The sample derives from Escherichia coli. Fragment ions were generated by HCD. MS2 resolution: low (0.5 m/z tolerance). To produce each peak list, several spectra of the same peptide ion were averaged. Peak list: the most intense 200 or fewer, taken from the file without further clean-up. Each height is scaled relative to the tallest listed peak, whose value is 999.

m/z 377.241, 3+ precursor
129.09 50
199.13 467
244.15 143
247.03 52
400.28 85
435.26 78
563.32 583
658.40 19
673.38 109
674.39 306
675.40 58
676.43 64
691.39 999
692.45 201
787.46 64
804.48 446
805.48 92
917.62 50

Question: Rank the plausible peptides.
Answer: LVLIQYRPK
Confidence: near certain, 99%

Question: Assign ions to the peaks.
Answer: 129.09 -> y1-H2O; 244.15 -> y2; 400.28 -> y3; 563.32 -> y4; 674.39 -> y5-NH3; 675.40 -> y5-NH3 iso1; 691.39 -> y5; 692.45 -> y5 iso1; 787.46 -> y6-NH3; 804.48 -> y6; 805.48 -> y6 iso1; 917.62 -> y7

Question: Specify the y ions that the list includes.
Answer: y2, y3, y4, y5, y6 and y7.

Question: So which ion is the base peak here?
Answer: At m/z 691.39 the ion is y5, which denotes the last 5 residues (QYRPK), charge 1+.

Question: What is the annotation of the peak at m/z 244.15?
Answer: At m/z 244.15: y2, corresponding to the last 2 residues (PK), charge 1+.